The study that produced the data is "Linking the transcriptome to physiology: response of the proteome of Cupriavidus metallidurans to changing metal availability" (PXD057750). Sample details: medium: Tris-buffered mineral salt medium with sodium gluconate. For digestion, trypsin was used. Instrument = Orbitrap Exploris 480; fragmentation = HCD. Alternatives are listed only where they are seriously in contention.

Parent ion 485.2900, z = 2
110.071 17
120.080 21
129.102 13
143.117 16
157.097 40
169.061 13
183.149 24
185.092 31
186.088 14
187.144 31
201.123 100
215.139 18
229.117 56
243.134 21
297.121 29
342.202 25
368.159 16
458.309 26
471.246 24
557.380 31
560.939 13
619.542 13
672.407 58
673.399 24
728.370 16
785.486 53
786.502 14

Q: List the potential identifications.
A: SPLDVILGR
Reliability: secure

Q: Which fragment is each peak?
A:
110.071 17 unassigned
120.080 21 unassigned
129.102 13 unassigned
143.117 16 unassigned
157.097 40 a2
169.061 13 unassigned
183.149 24 unassigned
185.092 31 b2
186.088 14 unassigned
187.144 31 unassigned
201.123 100 unassigned
215.139 18 unassigned
229.117 56 unassigned
243.134 21 unassigned
297.121 29 unassigned
342.202 25 unassigned
368.159 16 unassigned
458.309 26 y4
471.246 24 unassigned
557.380 31 y5
560.939 13 unassigned
619.542 13 unassigned
672.407 58 y6
673.399 24 unassigned
728.370 16 unassigned
785.486 53 y7
786.502 14 unassigned